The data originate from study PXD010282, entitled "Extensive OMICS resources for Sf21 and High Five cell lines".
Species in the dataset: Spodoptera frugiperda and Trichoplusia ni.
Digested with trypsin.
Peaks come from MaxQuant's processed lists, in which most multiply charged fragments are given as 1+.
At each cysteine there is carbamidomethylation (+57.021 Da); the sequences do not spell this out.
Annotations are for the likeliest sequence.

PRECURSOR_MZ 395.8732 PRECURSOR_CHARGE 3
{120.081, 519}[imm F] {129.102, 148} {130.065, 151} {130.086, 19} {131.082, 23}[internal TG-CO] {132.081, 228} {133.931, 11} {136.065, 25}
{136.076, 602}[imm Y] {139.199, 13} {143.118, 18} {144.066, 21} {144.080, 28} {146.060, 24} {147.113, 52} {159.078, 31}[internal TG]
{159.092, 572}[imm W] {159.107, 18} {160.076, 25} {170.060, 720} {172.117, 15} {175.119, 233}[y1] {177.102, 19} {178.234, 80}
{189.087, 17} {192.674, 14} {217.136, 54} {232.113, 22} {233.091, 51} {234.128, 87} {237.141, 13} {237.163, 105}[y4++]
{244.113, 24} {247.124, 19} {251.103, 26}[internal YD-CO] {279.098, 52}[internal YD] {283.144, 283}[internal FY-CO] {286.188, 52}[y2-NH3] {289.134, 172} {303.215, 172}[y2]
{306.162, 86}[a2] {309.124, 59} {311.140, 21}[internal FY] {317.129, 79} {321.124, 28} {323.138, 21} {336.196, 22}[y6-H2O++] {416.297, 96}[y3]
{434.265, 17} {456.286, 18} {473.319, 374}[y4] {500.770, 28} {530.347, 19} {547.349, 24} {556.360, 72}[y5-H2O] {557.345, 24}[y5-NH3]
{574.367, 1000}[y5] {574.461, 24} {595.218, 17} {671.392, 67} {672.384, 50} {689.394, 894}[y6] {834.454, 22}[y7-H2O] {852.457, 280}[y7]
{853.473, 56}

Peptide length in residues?
A total of 9 residues.

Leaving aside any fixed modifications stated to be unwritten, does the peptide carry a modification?
Negative.

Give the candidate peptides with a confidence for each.
WFYDTGIKR, secure

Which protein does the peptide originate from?
Hemolin (LOC113507179, A0A7E5WY89, Trichoplusia ni), residues 1874 to 1882.

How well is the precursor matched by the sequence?
Error -0.1 ppm vs. calculated m/z 395.8732.

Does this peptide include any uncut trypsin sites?
1 altogether: after K8.